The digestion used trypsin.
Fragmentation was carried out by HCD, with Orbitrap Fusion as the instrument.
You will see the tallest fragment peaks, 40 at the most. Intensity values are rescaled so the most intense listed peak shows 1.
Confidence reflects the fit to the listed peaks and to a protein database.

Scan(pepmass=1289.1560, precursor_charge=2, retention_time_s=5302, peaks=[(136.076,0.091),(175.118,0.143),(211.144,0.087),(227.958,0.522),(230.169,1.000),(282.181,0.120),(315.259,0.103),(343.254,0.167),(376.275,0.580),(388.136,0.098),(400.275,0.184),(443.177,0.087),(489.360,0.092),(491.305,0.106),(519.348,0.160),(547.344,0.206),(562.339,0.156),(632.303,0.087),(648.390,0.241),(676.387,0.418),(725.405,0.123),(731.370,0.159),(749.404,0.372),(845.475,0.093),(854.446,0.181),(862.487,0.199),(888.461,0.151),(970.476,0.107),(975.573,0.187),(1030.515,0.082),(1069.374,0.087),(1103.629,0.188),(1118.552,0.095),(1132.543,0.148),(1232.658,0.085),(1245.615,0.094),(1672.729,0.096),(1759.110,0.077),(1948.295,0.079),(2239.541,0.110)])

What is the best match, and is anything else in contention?
(tmt)-LGFEPDTELTIYDEYADK(tmt)
Certainty: 0.99
Other possibilities: nothing close

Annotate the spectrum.
ion	m/z
y1	376.275
y2	491.305
y3	562.339
y4	725.405
y5	854.446
y7	1132.543
y8	1245.615
b1	343.254
b2	400.275
b3	547.344
b4	676.387
b6	888.461
b8	1118.552
a1	315.259
a3	519.348
a4	648.390
int. EPDT	443.177
Y immonium	136.076
intact tag	230.169

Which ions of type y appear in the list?
y1, y2, y3, y4, y5, y7 and y8.